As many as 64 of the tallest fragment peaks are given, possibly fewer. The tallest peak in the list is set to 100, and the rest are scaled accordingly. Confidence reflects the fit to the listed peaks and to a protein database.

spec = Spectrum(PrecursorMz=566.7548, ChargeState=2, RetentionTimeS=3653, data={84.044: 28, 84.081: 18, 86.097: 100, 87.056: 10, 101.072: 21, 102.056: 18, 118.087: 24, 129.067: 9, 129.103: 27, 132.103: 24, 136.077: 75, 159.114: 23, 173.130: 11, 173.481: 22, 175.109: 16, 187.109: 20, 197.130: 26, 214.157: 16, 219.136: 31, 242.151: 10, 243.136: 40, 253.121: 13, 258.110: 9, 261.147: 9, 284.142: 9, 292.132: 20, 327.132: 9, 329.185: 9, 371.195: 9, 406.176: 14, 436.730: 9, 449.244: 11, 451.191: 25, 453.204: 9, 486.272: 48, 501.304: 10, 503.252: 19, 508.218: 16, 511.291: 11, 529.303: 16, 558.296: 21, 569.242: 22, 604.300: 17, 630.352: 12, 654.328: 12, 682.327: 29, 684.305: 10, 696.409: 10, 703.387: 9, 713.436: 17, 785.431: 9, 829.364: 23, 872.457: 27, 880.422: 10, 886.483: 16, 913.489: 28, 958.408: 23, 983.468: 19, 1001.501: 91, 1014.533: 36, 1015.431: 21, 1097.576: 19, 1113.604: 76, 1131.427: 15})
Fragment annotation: 84.044 -> imm(E-H2O); 86.097 -> imm(L/I); 87.056 -> imm(N); 101.072 -> imm(Q); 102.056 -> imm(E); 118.087 -> y1; 136.077 -> imm(Y); 175.109 -> y2; 292.132 -> b2; 406.176 -> b3; 451.191 -> y4; 569.242 -> b4; 654.328 -> a5; 682.327 -> b5; 829.364 -> b6; 958.408 -> b7; 1015.431 -> b8
Ranking:
1. YQNYIM[+15.9949]EGV: near certain
Explained intensity: 34%; Cleavages seen: 7 of 8; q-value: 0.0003; Residues the ladder does not order: Y1-Q2

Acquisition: The specimen is from Homo sapiens. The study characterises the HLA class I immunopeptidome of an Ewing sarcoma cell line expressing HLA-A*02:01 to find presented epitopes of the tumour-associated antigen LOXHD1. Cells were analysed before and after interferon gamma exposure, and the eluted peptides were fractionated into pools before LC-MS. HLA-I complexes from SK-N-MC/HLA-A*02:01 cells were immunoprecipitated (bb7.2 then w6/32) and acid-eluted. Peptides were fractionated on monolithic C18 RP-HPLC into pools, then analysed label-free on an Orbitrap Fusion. The sample: run type: fraction series; strain: SK-N-MC expressing HLA-A*02:01; material: cells; health: Ewing sarcoma; treatment: untreated; extract: HLA class I peptides (bb7.2 immunoprecipitation); fraction: 6. The experiment did not involve protease digestion of the sample. Spectrometer: Orbitrap Fusion.